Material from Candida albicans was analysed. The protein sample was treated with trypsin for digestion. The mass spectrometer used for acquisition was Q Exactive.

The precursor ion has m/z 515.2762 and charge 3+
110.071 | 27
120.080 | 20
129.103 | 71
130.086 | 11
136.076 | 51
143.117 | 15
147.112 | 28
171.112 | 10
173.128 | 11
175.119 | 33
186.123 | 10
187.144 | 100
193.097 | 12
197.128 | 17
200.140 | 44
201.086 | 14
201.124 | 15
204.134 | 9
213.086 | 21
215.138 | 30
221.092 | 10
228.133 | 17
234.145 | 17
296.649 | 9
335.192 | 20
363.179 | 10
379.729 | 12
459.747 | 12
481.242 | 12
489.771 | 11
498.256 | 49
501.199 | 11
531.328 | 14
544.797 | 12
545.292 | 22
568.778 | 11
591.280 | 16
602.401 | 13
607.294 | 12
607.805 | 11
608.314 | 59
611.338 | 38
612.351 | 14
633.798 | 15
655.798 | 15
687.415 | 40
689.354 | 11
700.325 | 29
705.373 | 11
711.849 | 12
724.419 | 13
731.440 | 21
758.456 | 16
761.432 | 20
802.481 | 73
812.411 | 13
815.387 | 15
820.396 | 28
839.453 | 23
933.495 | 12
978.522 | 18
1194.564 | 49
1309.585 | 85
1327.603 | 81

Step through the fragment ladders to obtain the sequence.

The precursor is at m/z 515.2762, its charge is 3+, and its neutral mass is 1542.807 Da.

Reading the y ions from the C-terminus, with water plus a proton (19.018) as the start:
y1 147.112: +128.094 = K
y2 234.145: +87.033 = S
y3 335.192: +101.047 = T
y4 498.256: +163.064 = Y
y5 611.338: +113.082 = L/I
y6 724.419: +113.081 = L/I
y7 839.453: +115.034 = D
Remaining mass between the last y ion and MH+: 704.36 = a stretch of undetermined residues

b series, read from the N-terminus, starting from a proton (1.007):
b? 608.314: +607.307 = a stretch of undetermined residues
b? 705.373: +97.059 = P
b? 820.396: +115.023 = D

These singly charged ions give only part of the sequence: [607.307]PDLLYTSK. Leu and Ile weigh the same, so both are written L.

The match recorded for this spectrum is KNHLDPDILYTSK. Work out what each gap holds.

607.307 Da is KNHLD, whose residues add up to 607.308.
The whole peptide comes to 1542.804 Da, against 1542.807 measured.

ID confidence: near certain, 99%
Annotation:
m/z 147.112: y1 +K
m/z 234.145: y2 +S
m/z 335.192: y3 +T
m/z 498.256: y4 +Y
m/z 611.338: y5 +L
m/z 724.419: y6 +I
m/z 839.453: y7 +D
m/z 608.314: b5
m/z 705.373: b6 +P
m/z 820.396: b7 +D
m/z 129.103: y1-18
m/z 130.086: y1-17
m/z 459.747: y8-18(2+)
m/z 363.179: b3-17
m/z 591.280: b5-17
m/z 110.071: imm(H)
m/z 136.076: imm(Y)